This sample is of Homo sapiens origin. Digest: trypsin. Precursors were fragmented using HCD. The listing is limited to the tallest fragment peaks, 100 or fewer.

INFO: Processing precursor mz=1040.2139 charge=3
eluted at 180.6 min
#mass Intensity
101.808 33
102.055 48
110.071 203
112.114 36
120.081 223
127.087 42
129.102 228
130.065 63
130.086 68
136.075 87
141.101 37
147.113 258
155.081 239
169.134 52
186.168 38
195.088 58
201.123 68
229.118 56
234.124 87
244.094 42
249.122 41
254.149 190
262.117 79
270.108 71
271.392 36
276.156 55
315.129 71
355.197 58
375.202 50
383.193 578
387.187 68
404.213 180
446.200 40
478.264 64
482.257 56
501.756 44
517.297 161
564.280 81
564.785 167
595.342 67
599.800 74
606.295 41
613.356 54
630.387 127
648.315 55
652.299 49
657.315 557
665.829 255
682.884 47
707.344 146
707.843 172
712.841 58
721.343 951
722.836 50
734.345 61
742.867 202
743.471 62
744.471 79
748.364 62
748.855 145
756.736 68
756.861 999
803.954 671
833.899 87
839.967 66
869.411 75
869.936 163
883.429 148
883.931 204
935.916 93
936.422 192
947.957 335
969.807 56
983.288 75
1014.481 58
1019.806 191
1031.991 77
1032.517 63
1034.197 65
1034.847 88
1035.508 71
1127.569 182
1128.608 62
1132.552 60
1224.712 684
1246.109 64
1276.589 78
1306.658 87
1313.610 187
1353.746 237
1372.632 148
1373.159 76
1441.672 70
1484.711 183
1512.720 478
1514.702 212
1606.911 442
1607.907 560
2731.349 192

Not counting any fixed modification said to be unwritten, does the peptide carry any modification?
Modifications to report: none.

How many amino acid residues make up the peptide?
Peptide length = 29 residues.

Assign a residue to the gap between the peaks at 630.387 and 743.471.
With a residue mass of 113.084, leucine or isoleucine (L/I) matches the gap of 113.084.

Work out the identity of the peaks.
ion	m/z
immonium E	102.055
immonium H	110.071
immonium F	120.081
PG-CO internal	127.087
y1-H2O	129.102
y1-NH3	130.086
y1	147.113
PG internal	155.081
b2	195.088
VE-CO internal	201.123
VE internal	229.118
DQ internal	244.094
TF internal	249.122
PGV internal	254.149
PGD internal	270.108
y2	276.156
ADQ internal	315.129
PGVE internal	383.193
y3-NH3	387.187
y3	404.213
PGDIV internal	482.257
y4	517.297
b10^2	564.280
PGDIVL internal	595.342
b11^2	599.800
y5-NH3	613.356
y5	630.387
b12-H2O^2	648.315
b12^2	657.315
b13-NH3^2	712.841
b13^2	721.343
y6	743.471
b14-NH3^2	748.364
b14^2	756.861
y15^2	803.954
b16^2	833.899
b17^2	883.429
b17^2 isotope	883.931
b18^2	947.957
precursor-H2O^3	1034.197
b10	1127.569
y11	1224.712
b12	1313.610
y12	1353.746
b13	1441.672
b14	1512.720
y15	1606.911
y15 isotope	1607.907

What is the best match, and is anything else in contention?
HGQRITFTGEADQAPGVEPGDIVLLLQEK (prob. 99%)

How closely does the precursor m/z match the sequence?
theoretical_mz=1040.2104; error=+3.3 ppm.